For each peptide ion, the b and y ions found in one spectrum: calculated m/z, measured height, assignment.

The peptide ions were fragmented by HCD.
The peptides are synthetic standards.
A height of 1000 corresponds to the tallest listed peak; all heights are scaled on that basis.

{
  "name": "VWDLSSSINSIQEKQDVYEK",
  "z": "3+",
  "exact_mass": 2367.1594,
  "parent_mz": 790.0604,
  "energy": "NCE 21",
  "peaks": [[1166.569, 8, "y9"], [1135.053, 76, "y19++"], [1089.521, 3, "b10"], [1047.013, 19, "b18++"], [1042.013, 1000, "y18++"], [1038.510, 9, "y8"], [1002.489, 5, "b9"], [984.500, 221, "y17++"], [927.958, 484, "y16++"], [915.947, 3, "b16++"], [909.468, 4, "y7"], [888.446, 6, "b8"], [884.442, 228, "y15++"], [840.926, 93, "y14++"], [797.410, 47, "y13++"], [781.373, 12, "y6"], [775.362, 6, "b7"], [740.868, 50, "y12++"], [688.330, 12, "b6"], [683.846, 7, "y11++"], [653.314, 4, "y5"], [640.330, 4, "y10++"], [601.298, 45, "b5"], [583.788, 9, "y9++"], [538.287, 14, "y4"], [514.266, 97, "b4"], [439.219, 13, "y3"], [401.182, 293, "b3"], [286.155, 445, "b2"], [276.155, 7, "y2"], [147.113, 4, "y1"]]
}

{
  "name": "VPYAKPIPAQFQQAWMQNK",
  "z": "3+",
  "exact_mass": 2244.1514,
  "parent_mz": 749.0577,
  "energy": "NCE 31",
  "peaks": [[1180.557, 542, "y9"], [1073.549, 204, "y18++"], [1065.609, 321, "b10"], [1033.488, 418, "y8"], [937.551, 114, "b9"], [905.430, 635, "y7"], [777.371, 1000, "y6"], [769.461, 480, "b7"], [738.856, 272, "y12++"], [706.334, 883, "y5"], [606.842, 100, "b11++"], [559.324, 255, "b5"], [533.308, 117, "b10++"], [520.255, 927, "y4"], [431.229, 208, "b4"], [389.214, 504, "y3"], [360.192, 193, "b3"], [261.156, 604, "y2"], [197.128, 411, "b2"], [147.113, 203, "y1"]]
}

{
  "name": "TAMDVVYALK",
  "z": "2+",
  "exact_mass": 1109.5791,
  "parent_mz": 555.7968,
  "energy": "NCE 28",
  "peaks": [[1009.539, 119, "y9"], [938.502, 1000, "y8"], [807.461, 835, "y7"], [692.434, 207, "y6"], [593.366, 305, "y5"], [494.297, 288, "y4"], [469.754, 112, "y8++"], [419.159, 194, "b4"], [260.197, 108, "y2"], [173.092, 709, "b2"], [147.113, 365, "y1"]]
}